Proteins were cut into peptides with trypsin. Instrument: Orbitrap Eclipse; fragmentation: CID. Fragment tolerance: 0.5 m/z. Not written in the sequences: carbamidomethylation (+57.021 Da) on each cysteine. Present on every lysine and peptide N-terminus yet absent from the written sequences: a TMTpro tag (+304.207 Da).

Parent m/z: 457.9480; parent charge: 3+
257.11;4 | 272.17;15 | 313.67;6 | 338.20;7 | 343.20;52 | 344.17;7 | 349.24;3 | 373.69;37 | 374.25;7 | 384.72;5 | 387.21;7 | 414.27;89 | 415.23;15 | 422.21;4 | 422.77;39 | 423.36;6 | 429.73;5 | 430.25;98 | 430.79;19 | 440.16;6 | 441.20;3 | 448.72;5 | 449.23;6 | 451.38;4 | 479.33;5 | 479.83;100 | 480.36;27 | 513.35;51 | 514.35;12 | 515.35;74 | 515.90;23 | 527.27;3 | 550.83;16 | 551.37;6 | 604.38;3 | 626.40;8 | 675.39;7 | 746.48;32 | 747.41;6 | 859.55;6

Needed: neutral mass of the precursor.
Taking the proton mass 1.00728 off the m/z and then multiplying by 3 gives 1370.822 Da.

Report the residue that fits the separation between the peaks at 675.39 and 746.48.
For a gap of 71.09, the match is alanine (A), with residue mass 71.04.

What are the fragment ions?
{"272.17": "y2 +PR", "343.20": "y3 +A", "414.27": "y4 +A", "513.35": "y5 +V", "257.11": "y5^2", "626.40": "y6 +L", "313.67": "y6^2", "349.24": "y7^2 +A", "384.72": "y8^2 +A", "604.38": "b3 +DLA", "675.39": "b4 +A", "746.48": "b5 +A", "373.69": "b5^2", "859.55": "b6 +L", "430.25": "b6^2", "479.83": "b7^2 +V", "550.83": "b9^2 +AA", "515.35": "b8^2 or b2-H2O", "415.23": "y4 M+1", "514.35": "y5 M+1", "747.41": "b5 M+1"}

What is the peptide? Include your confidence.
DLAAALVAAPR - highly likely, 90%

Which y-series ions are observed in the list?
y2, y3, y4, y5, y6, y7 and y8.

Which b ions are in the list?
b3, b4, b5, b6, b7 and b9.

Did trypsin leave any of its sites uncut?
No.